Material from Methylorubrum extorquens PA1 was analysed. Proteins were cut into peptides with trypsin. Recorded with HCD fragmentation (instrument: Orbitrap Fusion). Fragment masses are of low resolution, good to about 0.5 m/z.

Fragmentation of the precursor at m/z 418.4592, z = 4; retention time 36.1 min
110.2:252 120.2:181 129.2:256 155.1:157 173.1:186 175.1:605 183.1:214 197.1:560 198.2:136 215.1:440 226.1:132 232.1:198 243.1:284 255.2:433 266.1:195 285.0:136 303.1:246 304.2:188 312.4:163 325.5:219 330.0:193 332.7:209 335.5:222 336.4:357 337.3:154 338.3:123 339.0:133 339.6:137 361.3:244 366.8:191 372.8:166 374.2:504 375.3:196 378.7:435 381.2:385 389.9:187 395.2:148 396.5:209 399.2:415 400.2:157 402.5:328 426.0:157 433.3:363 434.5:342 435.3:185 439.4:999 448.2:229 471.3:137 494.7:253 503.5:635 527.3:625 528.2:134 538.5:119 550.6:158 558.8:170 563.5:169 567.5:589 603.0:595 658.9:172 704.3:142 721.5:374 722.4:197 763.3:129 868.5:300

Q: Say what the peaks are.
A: y1 +R 175.1, y2 +H 312.4, y3 +S 399.2, y4 +Q 527.3, y5++ +H 332.7, y6 +G 721.5, y6++ 361.3, y7 +F 868.5, y8++ +H 503.5, y10++ +GA 567.5, y10+++ 378.7, y11++ +A 603.0, b8++ or y11+++ 402.5, H immonium 110.2, F immonium 120.2, y3 isotope 400.2, y4 isotope 528.2, y6 isotope 722.4

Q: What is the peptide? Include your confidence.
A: [Gln->pyro-Glu]-QLLEAGAHFGHQSHR (0.99)

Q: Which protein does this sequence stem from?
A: Small ribosomal subunit protein uS2 (rpsB, A9W4G3), residues 9 to 23.